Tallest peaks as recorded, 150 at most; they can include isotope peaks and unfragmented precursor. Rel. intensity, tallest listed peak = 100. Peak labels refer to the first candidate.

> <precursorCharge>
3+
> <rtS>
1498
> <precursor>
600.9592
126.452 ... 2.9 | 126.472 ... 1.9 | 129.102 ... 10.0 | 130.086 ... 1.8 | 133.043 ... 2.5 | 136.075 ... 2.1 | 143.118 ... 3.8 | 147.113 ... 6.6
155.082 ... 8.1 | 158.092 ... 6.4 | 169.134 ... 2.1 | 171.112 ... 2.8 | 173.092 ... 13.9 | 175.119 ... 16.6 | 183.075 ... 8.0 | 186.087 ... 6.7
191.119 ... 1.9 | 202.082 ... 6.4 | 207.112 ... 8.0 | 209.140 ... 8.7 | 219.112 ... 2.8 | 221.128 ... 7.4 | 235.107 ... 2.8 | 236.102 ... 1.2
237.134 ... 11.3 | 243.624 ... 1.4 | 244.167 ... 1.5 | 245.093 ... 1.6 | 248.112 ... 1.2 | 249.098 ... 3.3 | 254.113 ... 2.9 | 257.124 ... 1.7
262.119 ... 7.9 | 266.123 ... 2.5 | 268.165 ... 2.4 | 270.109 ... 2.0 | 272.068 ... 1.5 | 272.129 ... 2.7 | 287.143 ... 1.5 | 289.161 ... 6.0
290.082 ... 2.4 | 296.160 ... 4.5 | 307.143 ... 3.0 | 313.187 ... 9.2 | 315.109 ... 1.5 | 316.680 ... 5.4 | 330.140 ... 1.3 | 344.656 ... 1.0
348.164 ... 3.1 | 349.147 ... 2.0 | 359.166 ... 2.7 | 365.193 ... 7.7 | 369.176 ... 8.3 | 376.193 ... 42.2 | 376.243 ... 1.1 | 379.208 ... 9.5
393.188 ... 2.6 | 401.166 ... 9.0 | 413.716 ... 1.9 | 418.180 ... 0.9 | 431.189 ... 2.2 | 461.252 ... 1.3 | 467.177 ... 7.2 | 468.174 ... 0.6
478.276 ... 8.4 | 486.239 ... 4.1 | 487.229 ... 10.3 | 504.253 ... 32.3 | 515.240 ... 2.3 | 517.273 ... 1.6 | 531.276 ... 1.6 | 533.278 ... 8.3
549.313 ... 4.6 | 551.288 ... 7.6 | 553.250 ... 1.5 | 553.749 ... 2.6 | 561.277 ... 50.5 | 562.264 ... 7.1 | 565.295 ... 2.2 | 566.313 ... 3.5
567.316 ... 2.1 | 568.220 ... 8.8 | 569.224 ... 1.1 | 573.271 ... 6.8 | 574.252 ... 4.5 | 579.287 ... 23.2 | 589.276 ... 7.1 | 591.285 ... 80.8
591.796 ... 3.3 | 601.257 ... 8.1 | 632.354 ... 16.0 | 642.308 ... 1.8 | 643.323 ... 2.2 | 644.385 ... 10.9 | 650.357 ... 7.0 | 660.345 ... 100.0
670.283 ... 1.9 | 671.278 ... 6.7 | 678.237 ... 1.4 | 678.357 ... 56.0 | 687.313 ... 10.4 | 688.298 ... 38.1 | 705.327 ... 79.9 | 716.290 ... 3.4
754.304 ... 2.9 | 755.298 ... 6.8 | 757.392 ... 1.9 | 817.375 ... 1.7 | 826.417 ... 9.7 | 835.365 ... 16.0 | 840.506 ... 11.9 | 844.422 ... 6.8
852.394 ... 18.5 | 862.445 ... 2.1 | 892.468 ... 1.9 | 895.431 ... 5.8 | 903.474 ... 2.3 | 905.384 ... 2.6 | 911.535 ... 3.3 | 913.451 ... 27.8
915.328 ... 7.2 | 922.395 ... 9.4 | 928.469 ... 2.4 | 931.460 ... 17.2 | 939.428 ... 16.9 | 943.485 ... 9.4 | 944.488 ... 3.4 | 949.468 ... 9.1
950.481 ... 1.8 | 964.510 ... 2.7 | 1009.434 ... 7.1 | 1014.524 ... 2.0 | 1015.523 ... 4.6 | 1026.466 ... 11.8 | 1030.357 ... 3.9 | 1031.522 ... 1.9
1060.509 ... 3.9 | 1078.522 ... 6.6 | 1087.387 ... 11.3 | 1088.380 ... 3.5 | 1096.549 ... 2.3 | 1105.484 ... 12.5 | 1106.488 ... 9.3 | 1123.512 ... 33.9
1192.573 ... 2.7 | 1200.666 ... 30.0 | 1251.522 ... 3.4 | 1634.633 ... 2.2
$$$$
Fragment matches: 175.119 = y1+; 289.161 = y2+; 376.193 = y3+; 504.253 = y4+; 591.285 = y5+; 705.327 = y6+; 852.394 = y7+; 939.428 = y8+; 1026.466 = y9+; 1123.512 = y10+; 562.264 = y10++; 579.287 = b5+; 678.357 = b6+; 862.445 = b8+; 949.468 = b9+; 1096.549 = b10+; 158.092 = y1-NH3+; 359.166 = y3-NH3+; 486.239 = y4-H2O+; 487.229 = y4-NH3+; 243.624 = y4-H2O++; 573.271 = y5-H2O+; 574.252 = y5-NH3+; 287.143 = y5-H2O++; 687.313 = y6-H2O+; 688.298 = y6-NH3+; 344.656 = y6-NH3++; 835.365 = y7-NH3+; 922.395 = y8-NH3+; 1009.434 = y9-NH3+; 553.250 = y10-H2O++; 553.749 = y10-NH3++; 183.075 = b2-H2O+; 296.160 = b3-H2O+; 561.277 = b5-H2O+; 660.345 = b6-H2O+; 757.392 = b7-H2O+; 931.460 = b9-H2O+; 1078.522 = b10-H2O+; 1192.573 = b11-H2O+; 173.092 = a2+; 650.357 = a6+; 202.082 = int NS; 207.112 = int SF-CO; 209.140 = int HV-CO; 235.107 = int SF; 237.134 = int HV; 262.119 = int FN; 266.123 = int QH; 313.187 = int ALQ; 330.140 = int NSQ; 349.147 = int SFN; 365.193 = int QHV; 379.208 = int LQH; 478.276 = int LQHV
Best candidate: EALQHVPSSFNSQSNR (prob. 0.99)
PTMs: none
Monoisotopic mass: 1799.8551 Da
Precursor mass error: +0.4 ppm
Cleavages seen: 11 of 15
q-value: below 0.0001
Taxon: Sordaria macrospora
Order not fixed by the main ion series: E1-H5

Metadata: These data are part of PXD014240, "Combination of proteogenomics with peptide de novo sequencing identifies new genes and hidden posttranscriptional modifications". Organism(s): Sordaria macrospora. Cleaved with trypsin.